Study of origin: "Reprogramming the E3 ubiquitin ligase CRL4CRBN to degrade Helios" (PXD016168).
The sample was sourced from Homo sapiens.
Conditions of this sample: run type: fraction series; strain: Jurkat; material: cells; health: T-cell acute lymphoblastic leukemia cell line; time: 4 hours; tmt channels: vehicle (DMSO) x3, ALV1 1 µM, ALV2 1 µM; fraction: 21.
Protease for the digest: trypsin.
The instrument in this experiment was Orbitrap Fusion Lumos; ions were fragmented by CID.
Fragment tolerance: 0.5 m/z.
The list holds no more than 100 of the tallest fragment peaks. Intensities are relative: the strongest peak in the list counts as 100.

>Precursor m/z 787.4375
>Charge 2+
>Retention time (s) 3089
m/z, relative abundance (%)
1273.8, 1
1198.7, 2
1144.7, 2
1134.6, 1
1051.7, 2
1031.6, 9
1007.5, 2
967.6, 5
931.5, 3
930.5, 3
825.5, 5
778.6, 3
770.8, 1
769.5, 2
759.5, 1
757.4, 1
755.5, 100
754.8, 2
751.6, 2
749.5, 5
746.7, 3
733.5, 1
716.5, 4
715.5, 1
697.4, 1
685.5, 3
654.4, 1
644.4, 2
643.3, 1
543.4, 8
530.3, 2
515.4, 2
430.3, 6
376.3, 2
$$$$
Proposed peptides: {"(tmt)-AELPGQPEM(ox)K(tmt)": 0.99}
Mods: a TMT 6/10/11-plex tag on the N-terminus, oxidation on M9 and a TMT 6/10/11-plex tag on K10 | Calculated monoisotopic mass: 1572.8587 Da | Precursor mass error: +1.1 ppm | Intensity explained: 21% | Cleavages seen: 5 of 9 | Stretches of unproven order: A1-E2, P4-Q6, P7-E8
Identified fragments: 1031.6: y7, 543.4: b3, 430.3: b2, 825.5: b6, 749.5: y4, 778.6: parent-H2O²⁺, 1051.7: b8, 1198.7: b9